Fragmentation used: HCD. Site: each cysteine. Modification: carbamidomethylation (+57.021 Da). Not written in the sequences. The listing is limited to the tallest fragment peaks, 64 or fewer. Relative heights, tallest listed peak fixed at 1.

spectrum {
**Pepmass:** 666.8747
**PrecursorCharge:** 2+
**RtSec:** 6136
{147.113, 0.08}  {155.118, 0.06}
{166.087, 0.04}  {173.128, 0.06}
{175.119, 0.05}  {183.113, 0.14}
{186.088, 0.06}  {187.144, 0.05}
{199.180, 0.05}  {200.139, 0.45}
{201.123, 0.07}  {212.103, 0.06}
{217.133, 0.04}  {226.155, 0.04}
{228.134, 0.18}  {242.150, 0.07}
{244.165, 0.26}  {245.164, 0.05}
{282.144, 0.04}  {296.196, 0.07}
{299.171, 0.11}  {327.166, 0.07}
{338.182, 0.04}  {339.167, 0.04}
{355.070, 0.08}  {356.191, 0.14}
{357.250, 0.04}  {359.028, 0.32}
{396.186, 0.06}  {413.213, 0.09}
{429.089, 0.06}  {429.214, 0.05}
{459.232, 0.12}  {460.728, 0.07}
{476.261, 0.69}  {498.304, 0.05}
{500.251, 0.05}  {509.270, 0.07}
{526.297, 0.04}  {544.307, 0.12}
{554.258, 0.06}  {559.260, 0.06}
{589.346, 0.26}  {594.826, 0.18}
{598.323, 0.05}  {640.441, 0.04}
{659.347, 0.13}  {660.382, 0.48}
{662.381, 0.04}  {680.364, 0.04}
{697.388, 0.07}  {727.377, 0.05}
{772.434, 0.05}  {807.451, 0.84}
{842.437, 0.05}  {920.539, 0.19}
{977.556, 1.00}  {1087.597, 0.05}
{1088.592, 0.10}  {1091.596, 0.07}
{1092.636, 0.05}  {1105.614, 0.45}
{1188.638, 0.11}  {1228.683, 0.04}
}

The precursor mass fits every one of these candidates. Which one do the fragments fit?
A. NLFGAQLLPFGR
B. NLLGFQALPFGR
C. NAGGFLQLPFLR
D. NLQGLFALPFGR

D, NLQGLFALPFGR. Ion matches (b and y): 5 for A, 6 for B, 2 for C and 12 for D.

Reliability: confident
Ions assigned: 175.119 y1, 476.261 y4, 589.346 y5, 660.382 y6, 807.451 y7, 920.539 y8, 977.556 y9, 1105.614 y10, 228.134 b2, 356.191 b3, 413.213 b4, 526.297 b5, 459.232 y4-NH3, 1088.592 y10-NH3, 338.182 b3-H2O, 339.167 b3-NH3, 396.186 b4-NH3, 509.270 b5-NH3, 727.377 b7-NH3, 200.139 a2, 498.304 a5, 186.088 internal QG, 242.150 internal LQ, 299.171 internal LQG